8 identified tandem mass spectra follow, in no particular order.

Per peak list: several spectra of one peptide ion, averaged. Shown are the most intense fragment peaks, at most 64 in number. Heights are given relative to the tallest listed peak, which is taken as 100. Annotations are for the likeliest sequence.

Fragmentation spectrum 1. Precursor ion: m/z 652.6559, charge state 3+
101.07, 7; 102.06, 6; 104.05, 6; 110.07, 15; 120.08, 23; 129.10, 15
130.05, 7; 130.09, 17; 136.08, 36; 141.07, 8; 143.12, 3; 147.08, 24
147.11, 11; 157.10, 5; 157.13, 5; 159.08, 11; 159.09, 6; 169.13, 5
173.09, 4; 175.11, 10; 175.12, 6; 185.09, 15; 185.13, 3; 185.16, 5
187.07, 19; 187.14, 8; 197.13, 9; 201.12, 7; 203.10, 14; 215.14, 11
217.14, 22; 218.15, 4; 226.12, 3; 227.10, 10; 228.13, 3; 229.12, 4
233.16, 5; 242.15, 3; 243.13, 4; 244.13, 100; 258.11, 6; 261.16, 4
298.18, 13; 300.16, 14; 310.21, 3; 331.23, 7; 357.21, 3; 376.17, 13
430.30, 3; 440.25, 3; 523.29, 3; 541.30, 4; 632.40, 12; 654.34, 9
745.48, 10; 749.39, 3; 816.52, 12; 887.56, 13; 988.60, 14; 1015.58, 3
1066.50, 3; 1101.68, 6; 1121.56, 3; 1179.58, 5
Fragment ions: 147.08 (y1), 244.13 (y2), 187.07 (b2), 300.16 (b3), 1066.50 (b10), 1179.58 (b11), 130.05 (y1-NH3), 226.12 (y2-H2O), 227.10 (y2-NH3), 654.34 (y11-H2O 2+), 159.08 (a2), 101.07 (Imm-Q), 102.06 (Imm-E), 104.05 (Imm-M), 110.07 (Imm-H), 136.08 (Imm-Y)
Assignment: GELMAEALHNLLQEYPQ (confidence 0.90)

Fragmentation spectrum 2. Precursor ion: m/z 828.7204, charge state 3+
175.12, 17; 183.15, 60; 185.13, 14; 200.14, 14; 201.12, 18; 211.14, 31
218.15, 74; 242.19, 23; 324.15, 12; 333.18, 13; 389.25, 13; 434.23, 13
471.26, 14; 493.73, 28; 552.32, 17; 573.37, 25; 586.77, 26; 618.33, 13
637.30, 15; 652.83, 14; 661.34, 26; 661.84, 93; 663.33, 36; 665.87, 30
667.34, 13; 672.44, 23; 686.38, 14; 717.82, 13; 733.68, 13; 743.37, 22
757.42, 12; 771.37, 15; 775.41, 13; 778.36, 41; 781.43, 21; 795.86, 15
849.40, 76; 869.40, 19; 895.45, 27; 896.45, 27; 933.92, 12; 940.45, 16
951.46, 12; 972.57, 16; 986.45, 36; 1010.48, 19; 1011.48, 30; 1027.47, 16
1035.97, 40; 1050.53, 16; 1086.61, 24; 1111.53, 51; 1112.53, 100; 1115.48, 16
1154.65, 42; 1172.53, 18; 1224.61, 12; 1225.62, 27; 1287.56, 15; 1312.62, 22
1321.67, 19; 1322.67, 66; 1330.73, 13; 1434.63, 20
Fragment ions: 218.15 (y2), 333.18 (y3), 434.23 (y4), 663.33 (y7), 778.36 (y8), 849.40 (y9), 986.45 (y10), 493.73 (y10 2+), 1172.53 (y11), 586.77 (y11 2+), 1287.56 (y12), 1434.63 (y13), 717.82 (y13 2+), 795.86 (y15 2+), 869.40 (y16 2+), 933.92 (y17 2+), 1035.97 (y19 2+), 733.68 (y20 3+), 771.37 (y21 3+), 471.26 (b5), 618.33 (b6), 951.46 (b9), 1050.53 (b10), 1312.62 (b12), 200.14 (y2-H2O), 201.12 (y2-NH3)
Assignment: GDLKGFEFGVFDWHAN[+0.9840]GTATDAK (confidence 0.99)

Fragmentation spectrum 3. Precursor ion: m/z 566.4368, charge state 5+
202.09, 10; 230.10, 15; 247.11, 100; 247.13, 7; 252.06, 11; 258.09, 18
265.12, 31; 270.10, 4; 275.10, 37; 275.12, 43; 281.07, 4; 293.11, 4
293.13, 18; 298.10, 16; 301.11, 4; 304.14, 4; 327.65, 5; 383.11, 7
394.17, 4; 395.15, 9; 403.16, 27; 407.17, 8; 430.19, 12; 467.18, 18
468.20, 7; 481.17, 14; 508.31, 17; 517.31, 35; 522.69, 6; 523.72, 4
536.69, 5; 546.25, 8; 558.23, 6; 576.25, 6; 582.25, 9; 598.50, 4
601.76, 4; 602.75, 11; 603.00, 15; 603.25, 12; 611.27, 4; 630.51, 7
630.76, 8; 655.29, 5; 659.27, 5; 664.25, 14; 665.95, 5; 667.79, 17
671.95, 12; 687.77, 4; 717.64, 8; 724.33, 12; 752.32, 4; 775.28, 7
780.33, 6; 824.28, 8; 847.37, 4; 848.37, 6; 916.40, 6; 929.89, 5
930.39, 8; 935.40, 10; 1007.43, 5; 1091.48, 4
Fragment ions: 293.13 (y2), 430.19 (y3), 327.65 (y5 2+), 848.37 (y7), 935.40 (y8), 468.20 (y8 2+), 1091.48 (y10), 546.25 (y10 2+), 667.79 (y12 2+), 724.33 (y13 2+), 582.25 (y15 3+), 930.39 (y16 2+), 1007.43 (y18 2+), 671.95 (y18 3+), 717.64 (y19 3+), 293.11 (b2), 275.12 (y2-H2O), 601.76 (y11-H2O 2+), 659.27 (y12-NH3 2+), 275.10 (b2-H2O), 403.16 (b3-H2O), 265.12 (a2), 301.11 (internal NEG), 395.15 (internal PC[+57.0215]H), 407.17 (internal HGPD), 664.25 (internal PC[+57.0215]HGPD)
Assignment: EYQPC[+57.0215]HGPDC[+57.0215]HLNEGVSGHSHHHH (confidence 0.99)

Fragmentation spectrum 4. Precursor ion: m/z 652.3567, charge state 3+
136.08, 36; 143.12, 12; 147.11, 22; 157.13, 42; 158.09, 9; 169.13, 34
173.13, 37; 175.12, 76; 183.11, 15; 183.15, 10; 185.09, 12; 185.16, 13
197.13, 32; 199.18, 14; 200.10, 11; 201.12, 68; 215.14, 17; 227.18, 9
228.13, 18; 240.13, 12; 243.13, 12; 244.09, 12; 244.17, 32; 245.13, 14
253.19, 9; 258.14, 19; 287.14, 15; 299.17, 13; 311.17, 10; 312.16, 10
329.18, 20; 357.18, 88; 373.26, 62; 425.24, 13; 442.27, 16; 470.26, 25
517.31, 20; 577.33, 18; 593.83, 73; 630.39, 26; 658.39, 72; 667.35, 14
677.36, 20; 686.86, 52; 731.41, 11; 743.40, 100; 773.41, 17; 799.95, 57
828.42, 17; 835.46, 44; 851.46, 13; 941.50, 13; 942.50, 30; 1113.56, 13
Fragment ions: 175.12 (y1), 373.26 (y3), 658.39 (y6), 773.41 (y7), 593.83 (y11 2+), 686.86 (y13 2+), 743.40 (y14 2+), 799.95 (y15 2+), 835.46 (y16 2+), 357.18 (b4), 470.26 (b5), 158.09 (y1-NH3), 258.14 (a3), 329.18 (a4), 442.27 (a5), 199.18 (internal IL-CO), 227.18 (internal IL)
Assignment: GDIAILADSGIRN[+0.9840]GLDVVR (confidence 0.99)

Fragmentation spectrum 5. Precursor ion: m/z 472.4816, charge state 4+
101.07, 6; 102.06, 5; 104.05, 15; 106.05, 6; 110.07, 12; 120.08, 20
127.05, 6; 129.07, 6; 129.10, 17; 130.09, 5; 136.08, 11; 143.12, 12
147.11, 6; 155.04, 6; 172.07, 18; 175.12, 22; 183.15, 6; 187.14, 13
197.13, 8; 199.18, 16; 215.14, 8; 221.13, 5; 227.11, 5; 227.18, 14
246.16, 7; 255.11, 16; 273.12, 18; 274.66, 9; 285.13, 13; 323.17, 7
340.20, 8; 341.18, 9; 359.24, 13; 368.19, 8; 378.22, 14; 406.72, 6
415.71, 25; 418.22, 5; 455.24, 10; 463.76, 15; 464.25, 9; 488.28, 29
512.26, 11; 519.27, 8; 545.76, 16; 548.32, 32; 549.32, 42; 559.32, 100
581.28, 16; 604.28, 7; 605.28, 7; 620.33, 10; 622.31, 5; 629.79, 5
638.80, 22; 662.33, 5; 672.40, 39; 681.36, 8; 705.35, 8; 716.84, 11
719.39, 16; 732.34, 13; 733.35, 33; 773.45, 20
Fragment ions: 175.12 (y1), 418.22 (y3), 519.27 (y4), 406.72 (y6 2+), 545.76 (y8 2+), 581.28 (y9 2+), 638.80 (y10 2+), 716.84 (y12 2+), 285.13 (b2), 455.24 (b4), 512.26 (b5), 629.79 (y10-H2O 2+), 110.07 (Imm-H), 120.08 (Imm-F), 136.08 (Imm-Y)
Assignment: FHGLGVDAYDRHTWGR (confidence 0.99)

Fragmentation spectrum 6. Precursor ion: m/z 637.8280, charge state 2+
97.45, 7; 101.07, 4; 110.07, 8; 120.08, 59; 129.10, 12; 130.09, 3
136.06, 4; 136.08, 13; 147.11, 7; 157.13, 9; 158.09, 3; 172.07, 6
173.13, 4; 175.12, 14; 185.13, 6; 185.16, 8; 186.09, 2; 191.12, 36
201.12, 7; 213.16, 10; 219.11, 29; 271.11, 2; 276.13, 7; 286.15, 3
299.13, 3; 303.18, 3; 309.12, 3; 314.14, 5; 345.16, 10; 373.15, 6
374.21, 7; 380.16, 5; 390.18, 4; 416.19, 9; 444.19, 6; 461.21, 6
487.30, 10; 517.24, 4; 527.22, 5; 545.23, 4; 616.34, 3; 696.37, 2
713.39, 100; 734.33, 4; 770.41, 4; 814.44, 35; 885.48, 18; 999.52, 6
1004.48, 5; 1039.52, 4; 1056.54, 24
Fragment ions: 175.12 (y1), 303.18 (y2), 374.21 (y3), 487.30 (y4), 616.34 (y5), 713.39 (y6), 814.44 (y7), 885.48 (y8), 999.52 (y9), 1056.54 (y10), 219.11 (b2), 276.13 (b3), 390.18 (b4), 461.21 (b5), 158.09 (y1-NH3), 286.15 (y2-NH3), 696.37 (y6-NH3), 1039.52 (y10-NH3), 373.15 (b4-NH3), 444.19 (b5-NH3), 545.23 (b6-NH3), 191.12 (a2), 157.13 (internal LA-CO), 172.07 (internal GN), 185.13 (internal LA), 186.09 (internal NA), 314.14 (internal AGNA), 101.07 (Imm-Q), 120.08 (Imm-F)
Assignment: FAGNATPELAQR (confidence 0.99)

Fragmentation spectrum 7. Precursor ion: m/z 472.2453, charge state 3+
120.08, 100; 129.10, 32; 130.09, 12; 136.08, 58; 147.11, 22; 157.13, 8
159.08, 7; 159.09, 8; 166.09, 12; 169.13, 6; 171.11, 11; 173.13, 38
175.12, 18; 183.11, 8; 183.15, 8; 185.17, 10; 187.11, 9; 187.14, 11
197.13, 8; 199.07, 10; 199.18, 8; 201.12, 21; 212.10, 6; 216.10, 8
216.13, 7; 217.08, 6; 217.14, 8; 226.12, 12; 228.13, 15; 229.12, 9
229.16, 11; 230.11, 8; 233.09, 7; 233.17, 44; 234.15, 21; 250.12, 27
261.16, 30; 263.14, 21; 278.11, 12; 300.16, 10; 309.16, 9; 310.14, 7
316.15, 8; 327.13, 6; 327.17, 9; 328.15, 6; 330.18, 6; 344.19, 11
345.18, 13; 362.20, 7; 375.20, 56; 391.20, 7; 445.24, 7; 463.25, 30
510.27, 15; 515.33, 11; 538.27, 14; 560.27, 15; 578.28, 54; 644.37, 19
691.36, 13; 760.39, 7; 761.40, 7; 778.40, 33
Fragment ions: 147.11 (y1), 234.15 (y2), 362.20 (y3), 463.25 (y4), 578.28 (y5), 691.36 (y6), 778.40 (y7), 261.16 (b2), 375.20 (b3), 538.27 (b4), 129.10 (y1-H2O), 130.09 (y1-NH3), 216.13 (y2-H2O), 344.19 (y3-H2O), 345.18 (y3-NH3), 445.24 (y4-H2O), 560.27 (y5-H2O), 760.39 (y7-H2O), 233.17 (a2), 510.27 (a4), 173.13 (internal SL-CO), 183.11 (internal SL-H2O), 187.11 (internal VS), 199.07 (internal DT-H2O), 201.12 (internal SL), 212.10 (internal TQ-H2O), 216.10 (internal QS), 217.08 (internal DT), 228.13 (internal LN), 229.12 (internal LD), 230.11 (internal TQ), 250.12 (internal NY-CO), 263.14 (internal YV), 278.11 (internal NY), 316.15 (internal SLD), 391.20 (internal LNY), 120.08 (Imm-F), 136.08 (Imm-Y), 761.40 (y7-H2O M+1)
Assignment: FLNYVSLDTQSK (confidence 0.99)

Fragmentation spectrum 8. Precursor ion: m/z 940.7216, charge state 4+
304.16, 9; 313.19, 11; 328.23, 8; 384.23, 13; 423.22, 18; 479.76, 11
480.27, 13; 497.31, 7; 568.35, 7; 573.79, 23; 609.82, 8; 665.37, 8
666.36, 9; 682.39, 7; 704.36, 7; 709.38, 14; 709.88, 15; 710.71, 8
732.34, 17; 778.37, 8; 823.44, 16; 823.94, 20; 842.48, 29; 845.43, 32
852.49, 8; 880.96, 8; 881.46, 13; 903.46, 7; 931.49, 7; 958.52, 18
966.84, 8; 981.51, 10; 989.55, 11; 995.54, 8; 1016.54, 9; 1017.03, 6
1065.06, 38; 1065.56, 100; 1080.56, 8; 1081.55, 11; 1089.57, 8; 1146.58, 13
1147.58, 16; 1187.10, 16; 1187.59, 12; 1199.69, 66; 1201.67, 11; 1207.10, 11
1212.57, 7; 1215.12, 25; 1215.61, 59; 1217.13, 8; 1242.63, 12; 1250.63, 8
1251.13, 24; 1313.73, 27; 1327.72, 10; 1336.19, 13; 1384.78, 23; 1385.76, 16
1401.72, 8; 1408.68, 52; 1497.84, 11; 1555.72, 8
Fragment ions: 304.16 (y2), 709.38 (y12 2+), 823.44 (y14 2+), 880.96 (y15 2+), 1016.54 (y18 2+), 1065.06 (y19 2+), 1187.10 (y21 2+), 1251.13 (y23 2+), 1336.19 (y25 2+), 1401.72 (y26 2+), 732.34 (b7), 845.43 (b8), 423.22 (b8 2+), 958.52 (b9), 479.76 (b9 2+), 1089.57 (b10), 1146.58 (b11), 573.79 (b11 2+), 1215.61 (b24 2+), 1313.73 (y11-NH3), 1242.63 (y23-NH3 2+), 1207.10 (b24-NH3 2+), 704.36 (a7), 480.27 (b9 2+ M+1), 709.88 (y12 2+ M+1), 823.94 (y14 2+ M+1), 881.46 (y15 2+ M+1), 1017.03 (y18 2+ M+1), 1147.58 (b11 M+1), 1187.59 (y21 2+ M+1)
Assignment: GHHTDIAIIMGLAGN[+0.9840]EPATVDIDSIPGFIRDVEER (confidence 0.90)

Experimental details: Taxon: Escherichia coli. Peptide fragmentation: HCD.